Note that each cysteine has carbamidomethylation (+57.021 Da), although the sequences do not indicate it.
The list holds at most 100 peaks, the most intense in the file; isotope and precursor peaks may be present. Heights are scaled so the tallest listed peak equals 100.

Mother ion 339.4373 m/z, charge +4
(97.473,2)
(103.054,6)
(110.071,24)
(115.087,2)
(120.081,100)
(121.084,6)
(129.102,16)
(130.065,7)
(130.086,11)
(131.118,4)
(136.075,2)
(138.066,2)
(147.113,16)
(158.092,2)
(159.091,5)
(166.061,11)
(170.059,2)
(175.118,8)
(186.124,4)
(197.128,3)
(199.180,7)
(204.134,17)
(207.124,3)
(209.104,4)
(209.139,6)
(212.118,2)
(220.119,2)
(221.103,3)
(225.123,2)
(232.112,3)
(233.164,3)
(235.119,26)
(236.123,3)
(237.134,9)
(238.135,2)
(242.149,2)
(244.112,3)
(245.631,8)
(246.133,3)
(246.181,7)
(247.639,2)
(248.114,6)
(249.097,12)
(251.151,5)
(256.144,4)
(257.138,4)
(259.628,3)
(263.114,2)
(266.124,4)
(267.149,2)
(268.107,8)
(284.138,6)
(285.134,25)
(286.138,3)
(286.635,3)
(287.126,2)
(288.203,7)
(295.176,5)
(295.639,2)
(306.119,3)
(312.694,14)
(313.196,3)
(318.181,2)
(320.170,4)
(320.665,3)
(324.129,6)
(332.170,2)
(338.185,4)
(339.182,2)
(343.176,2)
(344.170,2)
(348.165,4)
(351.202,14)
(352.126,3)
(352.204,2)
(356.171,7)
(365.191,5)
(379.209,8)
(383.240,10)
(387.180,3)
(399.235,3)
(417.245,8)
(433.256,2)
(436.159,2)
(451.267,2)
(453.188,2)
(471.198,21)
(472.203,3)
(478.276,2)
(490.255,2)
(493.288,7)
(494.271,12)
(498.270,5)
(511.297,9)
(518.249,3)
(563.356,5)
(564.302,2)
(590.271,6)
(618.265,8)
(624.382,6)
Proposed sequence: FHADFLLQHVK [high, 99%]
Molecular formula: C65H95N17O15
Precursor mass error: +0.5 ppm
Backbone bonds with an ion: 9 of 10
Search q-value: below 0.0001
Organism: Mus musculus
Measured neutral mass: 1353.720 Da
Residues the ladder does not order: F1-H2
Fragment ions:
110.07: immonium H
120.08: immonium F
121.08: immonium F+i
129.10: y1-H2O
130.09: y1-NH3
147.11: y1
209.10: internal HA
209.14: internal HV-CO
237.13: internal HV
238.14: internal HV+i
242.15: internal LQ
246.18: y2
247.64: y4-NH3²⁺
257.14: a2
266.12: internal QH
285.13: b2
286.14: b2+i
312.69: y5²⁺
313.20: y5²⁺+i
324.13: internal HAD
356.17: b3
365.19: internal QHV
379.21: internal LQH
383.24: y3
453.19: b4-H2O
471.20: b4
472.20: b4+i
478.28: internal LQHV
493.29: y4-H2O
494.27: y4-NH3
511.30: y4
590.27: a5
618.27: b5
624.38: y5

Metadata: Organism: Mus musculus. The sample: genotype: wild type. The protease used was trypsin. The fragmentation method was HCD, and the measurements were made on Q Exactive Plus.